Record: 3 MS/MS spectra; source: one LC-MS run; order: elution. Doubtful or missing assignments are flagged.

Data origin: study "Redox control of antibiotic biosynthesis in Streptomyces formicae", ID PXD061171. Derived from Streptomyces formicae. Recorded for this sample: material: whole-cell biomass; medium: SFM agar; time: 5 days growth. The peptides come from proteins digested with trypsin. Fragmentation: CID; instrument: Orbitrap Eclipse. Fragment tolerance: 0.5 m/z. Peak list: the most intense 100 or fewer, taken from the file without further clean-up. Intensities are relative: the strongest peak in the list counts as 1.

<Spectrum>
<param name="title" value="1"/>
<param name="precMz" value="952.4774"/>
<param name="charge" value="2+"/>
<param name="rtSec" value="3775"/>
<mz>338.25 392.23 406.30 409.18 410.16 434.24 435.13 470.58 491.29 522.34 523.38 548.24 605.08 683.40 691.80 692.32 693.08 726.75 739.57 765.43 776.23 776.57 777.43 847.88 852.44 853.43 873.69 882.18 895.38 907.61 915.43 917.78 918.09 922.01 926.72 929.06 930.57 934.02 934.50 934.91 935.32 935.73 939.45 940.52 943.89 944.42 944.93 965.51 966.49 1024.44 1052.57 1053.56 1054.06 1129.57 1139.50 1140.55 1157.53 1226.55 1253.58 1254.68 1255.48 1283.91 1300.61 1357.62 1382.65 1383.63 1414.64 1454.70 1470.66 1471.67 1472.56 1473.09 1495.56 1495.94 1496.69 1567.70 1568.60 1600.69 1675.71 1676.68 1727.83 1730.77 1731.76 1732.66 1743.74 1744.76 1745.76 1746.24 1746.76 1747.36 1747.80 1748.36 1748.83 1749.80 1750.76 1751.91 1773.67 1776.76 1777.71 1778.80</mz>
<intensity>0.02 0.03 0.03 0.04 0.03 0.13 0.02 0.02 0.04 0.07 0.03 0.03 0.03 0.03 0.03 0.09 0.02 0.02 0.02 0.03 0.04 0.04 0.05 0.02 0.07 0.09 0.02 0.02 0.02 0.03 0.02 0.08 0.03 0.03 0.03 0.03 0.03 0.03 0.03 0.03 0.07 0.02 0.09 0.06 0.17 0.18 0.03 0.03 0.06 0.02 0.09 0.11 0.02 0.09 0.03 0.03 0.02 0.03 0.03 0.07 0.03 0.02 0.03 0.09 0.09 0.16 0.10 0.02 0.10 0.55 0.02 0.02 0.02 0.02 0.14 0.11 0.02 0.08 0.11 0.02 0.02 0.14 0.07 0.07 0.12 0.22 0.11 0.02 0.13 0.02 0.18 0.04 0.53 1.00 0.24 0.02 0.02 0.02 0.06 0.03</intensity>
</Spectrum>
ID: [TMTpro]-EGGGGNYLSNEIAYR, probability 90%
Identified fragments:
338.25 y2
392.23 y3-NH3
406.30 a1
409.18 y3
434.24 b1
435.13 b1+i
491.29 b2
522.34 y4
523.38 y4+i
548.24 b3
765.43 y6
776.57 b6
852.44 y7
939.45 b7
940.52 b7+i
944.42 p-NH3^2
965.51 y8
1052.57 b8
1139.50 b9
1253.58 b10
1382.65 b11
1470.66 y14
1495.56 b12

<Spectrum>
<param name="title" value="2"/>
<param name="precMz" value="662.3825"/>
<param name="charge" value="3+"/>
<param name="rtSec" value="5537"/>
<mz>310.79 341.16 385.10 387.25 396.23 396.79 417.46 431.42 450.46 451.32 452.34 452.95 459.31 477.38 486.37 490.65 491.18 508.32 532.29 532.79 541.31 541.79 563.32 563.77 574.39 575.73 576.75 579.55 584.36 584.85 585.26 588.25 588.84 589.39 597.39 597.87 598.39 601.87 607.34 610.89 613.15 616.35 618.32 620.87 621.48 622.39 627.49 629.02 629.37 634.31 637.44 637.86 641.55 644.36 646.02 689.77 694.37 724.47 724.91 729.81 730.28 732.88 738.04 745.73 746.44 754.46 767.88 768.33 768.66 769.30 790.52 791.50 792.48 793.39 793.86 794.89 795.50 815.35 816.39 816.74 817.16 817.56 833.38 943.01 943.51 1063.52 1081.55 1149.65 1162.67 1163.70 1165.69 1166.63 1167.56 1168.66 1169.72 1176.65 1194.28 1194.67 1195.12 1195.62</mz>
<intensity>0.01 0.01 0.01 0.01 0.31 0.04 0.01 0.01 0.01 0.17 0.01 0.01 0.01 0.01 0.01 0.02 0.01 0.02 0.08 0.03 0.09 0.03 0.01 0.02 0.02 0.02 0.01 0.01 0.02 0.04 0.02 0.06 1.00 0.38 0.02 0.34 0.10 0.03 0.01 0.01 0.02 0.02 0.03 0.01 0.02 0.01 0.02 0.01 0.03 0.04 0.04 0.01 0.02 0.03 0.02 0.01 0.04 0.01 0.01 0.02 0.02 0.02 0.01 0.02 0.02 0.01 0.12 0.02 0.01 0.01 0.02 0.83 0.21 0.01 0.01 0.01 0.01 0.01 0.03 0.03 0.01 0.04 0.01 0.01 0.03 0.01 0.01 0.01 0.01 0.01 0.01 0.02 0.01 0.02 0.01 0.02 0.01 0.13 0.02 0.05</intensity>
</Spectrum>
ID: [TMTpro]-SIAEGAFTIPGWK[TMTpro], probability 50%; or [TMTpro]-SLAEGAFTIPGWK[TMTpro], probability 50%
Leucine and isoleucine cannot be told apart here.
Identified fragments for the leading candidate:
396.23 y4^2
451.32 y1
452.34 y1+i
532.29 b8-H2O^2
541.31 b8^2
588.84 b9-H2O^2
597.87 b9^2
637.44 y2
694.37 y3
767.88 b12^2
791.50 y4
792.48 y4+i
1176.65 b9-H2O
1194.67 b9

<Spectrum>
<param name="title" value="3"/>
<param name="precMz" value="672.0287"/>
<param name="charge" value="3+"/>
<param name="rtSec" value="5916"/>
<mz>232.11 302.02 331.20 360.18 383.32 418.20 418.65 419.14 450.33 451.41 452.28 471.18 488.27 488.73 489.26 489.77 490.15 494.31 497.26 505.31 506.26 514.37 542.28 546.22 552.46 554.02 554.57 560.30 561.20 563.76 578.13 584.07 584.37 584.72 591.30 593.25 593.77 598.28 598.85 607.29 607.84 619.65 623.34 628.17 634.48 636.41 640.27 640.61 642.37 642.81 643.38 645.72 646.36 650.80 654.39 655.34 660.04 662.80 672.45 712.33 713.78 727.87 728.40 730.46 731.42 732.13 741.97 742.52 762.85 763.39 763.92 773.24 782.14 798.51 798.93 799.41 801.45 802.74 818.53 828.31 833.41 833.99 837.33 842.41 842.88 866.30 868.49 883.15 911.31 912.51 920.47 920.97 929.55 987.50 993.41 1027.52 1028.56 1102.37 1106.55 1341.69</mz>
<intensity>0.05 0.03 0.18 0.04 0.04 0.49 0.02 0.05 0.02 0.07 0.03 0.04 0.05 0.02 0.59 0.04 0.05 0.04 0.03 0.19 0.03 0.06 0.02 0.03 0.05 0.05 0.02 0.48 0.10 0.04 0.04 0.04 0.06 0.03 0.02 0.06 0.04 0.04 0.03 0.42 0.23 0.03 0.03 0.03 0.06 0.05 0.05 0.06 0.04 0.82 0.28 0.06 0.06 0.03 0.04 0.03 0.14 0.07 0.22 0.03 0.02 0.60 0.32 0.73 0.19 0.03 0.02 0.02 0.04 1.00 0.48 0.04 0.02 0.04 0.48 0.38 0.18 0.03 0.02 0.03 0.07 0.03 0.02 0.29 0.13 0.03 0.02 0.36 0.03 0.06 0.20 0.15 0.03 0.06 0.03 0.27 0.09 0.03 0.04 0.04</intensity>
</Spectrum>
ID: [TMTpro]-TVYPFDWAGLAASVGR, probability 99%
Identified fragments:
232.11 y2
331.20 y3
418.20 y4
489.26 y5
494.31 y10^2
505.31 b2
506.26 b2+i
542.28 y6-H2O
560.30 y6
561.20 y6+i
607.29 b7^2
642.81 b8^2
727.87 b10^2
730.46 y8
731.42 y8+i
763.39 b11^2
798.93 b12^2
801.45 y9
842.41 b13^2
883.15 b14-H2O^2
912.51 b5
920.47 b15^2
987.50 y10
1027.52 b6
1028.56 b6+i
1341.69 b9